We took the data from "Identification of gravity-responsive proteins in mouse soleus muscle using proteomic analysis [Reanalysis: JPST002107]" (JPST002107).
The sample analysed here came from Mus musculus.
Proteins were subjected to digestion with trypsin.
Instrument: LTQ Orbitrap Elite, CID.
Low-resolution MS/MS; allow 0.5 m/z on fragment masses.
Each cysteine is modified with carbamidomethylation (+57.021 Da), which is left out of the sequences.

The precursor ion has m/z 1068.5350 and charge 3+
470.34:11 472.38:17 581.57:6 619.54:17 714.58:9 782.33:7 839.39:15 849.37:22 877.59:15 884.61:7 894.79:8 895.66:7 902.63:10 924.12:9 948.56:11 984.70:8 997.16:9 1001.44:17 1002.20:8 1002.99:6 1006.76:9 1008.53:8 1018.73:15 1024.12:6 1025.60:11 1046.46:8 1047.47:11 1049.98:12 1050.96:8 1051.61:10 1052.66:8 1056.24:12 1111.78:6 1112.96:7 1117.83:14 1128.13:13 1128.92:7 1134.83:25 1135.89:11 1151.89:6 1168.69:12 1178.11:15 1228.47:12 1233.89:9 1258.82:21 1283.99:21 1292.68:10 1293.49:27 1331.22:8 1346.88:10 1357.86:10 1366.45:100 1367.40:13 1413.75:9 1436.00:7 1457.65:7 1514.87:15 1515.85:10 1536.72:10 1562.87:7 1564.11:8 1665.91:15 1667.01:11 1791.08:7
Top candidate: LAASEAATAISHQAIQILGGMGYVTEM[Oxidation]PAER as its M+1 isotope - strong, 90%
Monoisotopic mass: 3201.5798 Da; Matched intensity: 40%; Cleavages seen: 12 of 30; From protein: Short-chain specific acyl-CoA dehydrogenase, mitochondrial (Acads, Q07417); Residues: 350-380; Neutral mass: 3202.583 Da (M+1 peak); Stretches of unproven order: L1-I15, G20-M21, M27-E30
Fragment matches:
470.34 11 unassigned
472.38 17 y4 or b5
581.57 6 unassigned
619.54 17 y5
714.58 9 unassigned
782.33 7 b16++
839.39 15 b17++
849.37 22 y7
877.59 15 unassigned
884.61 7 y16++
894.79 8 unassigned
895.66 7 unassigned
902.63 10 unassigned
924.12 9 b19++
948.56 11 y8
984.70 8 unassigned
997.16 9 unassigned
1001.44 17 unassigned
1002.20 8 unassigned
1002.99 6 unassigned
1006.76 9 unassigned
1008.53 8 unassigned
1018.73 15 unassigned
1024.12 6 unassigned
1025.60 11 unassigned
1046.46 8 unassigned
1047.47 11 unassigned
1049.98 12 unassigned
1050.96 8 unassigned
1051.61 10 unassigned
1052.66 8 unassigned
1056.24 12 unassigned
1111.78 6 y9
1112.96 7 unassigned
1117.83 14 unassigned
1128.13 13 b23++
1128.92 7 unassigned
1134.83 25 unassigned
1135.89 11 unassigned
1151.89 6 unassigned
1168.69 12 y10
1178.11 15 unassigned
1228.47 12 b25++
1233.89 9 unassigned
1258.82 21 unassigned
1283.99 21 b26-H2O++
1292.68 10 b26++
1293.49 27 unassigned
1331.22 8 unassigned
1346.88 10 unassigned
1357.86 10 unassigned
1366.45 100 y26++ or b27++
1367.40 13 unassigned
1413.75 9 y13
1436.00 7 b15
1457.65 7 unassigned
1514.87 15 b30++
1515.85 10 unassigned
1536.72 10 unassigned
1562.87 7 unassigned
1564.11 8 b16
1665.91 15 unassigned
1667.01 11 unassigned
1791.08 7 unassigned